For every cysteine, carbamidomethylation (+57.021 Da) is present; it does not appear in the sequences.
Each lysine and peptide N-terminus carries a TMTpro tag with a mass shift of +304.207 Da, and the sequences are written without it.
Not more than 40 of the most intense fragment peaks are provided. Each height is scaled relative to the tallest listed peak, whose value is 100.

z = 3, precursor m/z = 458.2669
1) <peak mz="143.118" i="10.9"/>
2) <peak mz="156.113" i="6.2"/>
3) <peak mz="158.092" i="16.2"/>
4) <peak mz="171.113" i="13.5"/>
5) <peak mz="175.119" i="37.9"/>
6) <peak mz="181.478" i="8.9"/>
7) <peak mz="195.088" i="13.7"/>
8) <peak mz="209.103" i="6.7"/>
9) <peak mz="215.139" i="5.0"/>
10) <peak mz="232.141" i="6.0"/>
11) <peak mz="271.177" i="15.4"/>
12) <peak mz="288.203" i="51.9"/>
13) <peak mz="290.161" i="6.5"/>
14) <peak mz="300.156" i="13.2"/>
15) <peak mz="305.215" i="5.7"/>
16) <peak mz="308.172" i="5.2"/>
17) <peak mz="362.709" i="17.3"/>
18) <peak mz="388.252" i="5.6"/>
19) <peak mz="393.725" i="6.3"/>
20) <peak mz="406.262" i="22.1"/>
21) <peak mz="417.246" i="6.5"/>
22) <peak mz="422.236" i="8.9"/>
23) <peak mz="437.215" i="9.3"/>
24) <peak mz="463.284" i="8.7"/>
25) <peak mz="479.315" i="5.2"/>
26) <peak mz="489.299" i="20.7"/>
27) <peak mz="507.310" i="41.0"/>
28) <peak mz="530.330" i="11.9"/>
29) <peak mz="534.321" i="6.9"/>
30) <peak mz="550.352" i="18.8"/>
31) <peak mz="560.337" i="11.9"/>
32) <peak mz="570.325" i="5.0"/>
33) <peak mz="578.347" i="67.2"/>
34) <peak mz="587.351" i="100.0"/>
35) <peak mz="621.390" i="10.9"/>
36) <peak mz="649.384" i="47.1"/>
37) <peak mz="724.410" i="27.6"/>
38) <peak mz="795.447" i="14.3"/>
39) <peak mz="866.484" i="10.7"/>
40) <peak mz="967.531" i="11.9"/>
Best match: TTAAHGLELR 0.99
Modified residues: only the fixed ones | Theoretical neutral mass: 1371.7795 Da | Share of listed intensity explained: 93% | Bond coverage: 9 of 9 | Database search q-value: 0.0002 | Order not shown by the fragments: none
Annotated peaks: [(143.12, "int(GL-CO)"), (158.09, "y1-NH3"), (171.11, "int(GL)"), (175.12, "y1"), (195.09, "int(HG)"), (209.10, "int(AH)"), (271.18, "y2-NH3"), (288.20, "y2"), (300.16, "int(GLE)"), (305.22, "tag ion"), (308.17, "int(HGL)"), (362.71, "y6²⁺"), (393.73, "b5²⁺"), (406.26, "b1"), (417.25, "y3"), (422.24, "b6²⁺"), (437.22, "int(HGLE)"), (479.32, "a2"), (489.30, "b2-H2O"), (507.31, "b2"), (530.33, "y4"), (550.35, "a3"), (560.34, "b3-H2O"), (570.33, "y5-NH3"), (578.35, "b3"), (587.35, "y5"), (621.39, "a4"), (649.38, "b4"), (724.41, "y6"), (795.45, "y7"), (866.48, "y8"), (967.53, "y9")]

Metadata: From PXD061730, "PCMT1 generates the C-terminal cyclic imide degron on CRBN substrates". The study's record names Homo sapiens and Mus musculus. The study tests whether the enzyme PCMT1 forms the C-terminal cyclic imide degron recognised by cereblon (CRBN), and how PCMT1 and CRBN regulate substrates such as GLUL and PPA1. The deposited runs are high-pH fractions of one TMT-multiplexed proteome of hippocampus from wild-type and Crbn knockout mice, with 4 mice per genotype. Recorded for this sample: run type: fraction series; material: hippocampus; tmt channels: wild type and Crbn knockout mice (4 each); fraction: 4. Protease used: trypsin. Acquired on Orbitrap Eclipse with HCD.